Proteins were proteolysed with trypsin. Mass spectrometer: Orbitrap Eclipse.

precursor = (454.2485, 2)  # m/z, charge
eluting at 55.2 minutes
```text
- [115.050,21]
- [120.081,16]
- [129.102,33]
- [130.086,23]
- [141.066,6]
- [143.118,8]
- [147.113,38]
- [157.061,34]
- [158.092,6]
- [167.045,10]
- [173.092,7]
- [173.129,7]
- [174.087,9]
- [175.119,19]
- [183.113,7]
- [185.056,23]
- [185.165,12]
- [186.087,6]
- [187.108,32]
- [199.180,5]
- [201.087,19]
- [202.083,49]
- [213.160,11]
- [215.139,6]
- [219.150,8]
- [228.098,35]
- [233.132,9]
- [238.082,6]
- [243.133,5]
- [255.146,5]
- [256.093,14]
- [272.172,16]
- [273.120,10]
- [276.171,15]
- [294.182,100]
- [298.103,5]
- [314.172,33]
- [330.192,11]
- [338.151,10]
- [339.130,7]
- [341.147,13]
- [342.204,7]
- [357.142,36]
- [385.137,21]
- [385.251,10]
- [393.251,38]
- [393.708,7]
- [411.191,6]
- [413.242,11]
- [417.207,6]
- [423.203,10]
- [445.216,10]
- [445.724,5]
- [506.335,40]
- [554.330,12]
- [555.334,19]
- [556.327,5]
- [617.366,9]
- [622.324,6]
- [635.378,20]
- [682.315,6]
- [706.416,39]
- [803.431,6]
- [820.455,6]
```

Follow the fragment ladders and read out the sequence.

The precursor is at m/z 454.2485, its charge is 2+, and its neutral mass is 906.482 Da.

y fragments, read from the C-terminus, starting with one water and one proton (19.018):
y1 147.113: +128.095 = K
y2 294.182: +147.069 = F
y3 393.251: +99.069 = V
y4 506.335: +113.084 = L/I
y5 635.378: +129.043 = E
y6 706.416: +71.038 = A
y7 820.455: +114.039 = N
Last y ion to whole peptide (MH+): 87.03 = S

The b-ion series, read from the N-terminus, with a start of 1.007 (one proton):
b2 202.083: +201.076 = a gap that fits N + S (order open)
b3 273.120: +71.037 = A

The match is SNAEIVFK (calculated mass 906.481 Da). The ladders do not distinguish L from I.

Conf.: confident, 99%
What each peak is:
ion	m/z
immonium F	120.081
y1-18	129.102
y1-17	130.086
y1	147.113
internal-NA-28	158.092
internal-AE-28	173.092
a2	174.087
b2-17	185.056
internal-IV-28	185.165
internal-NA	186.087
internal-AE	201.087
b2	202.083
internal-IV	213.160
internal-EI-28	215.139
internal-EI	243.133
b3-17	256.093
b3	273.120
y2-18	276.171
y2	294.182
internal-AEI	314.172
internal-EIV	342.204
b4-17	385.137
y3	393.251
internal-AEIV	413.242
y4	506.335
y5-18	617.366
y5	635.378
y6	706.416
y7-17	803.431
y7	820.455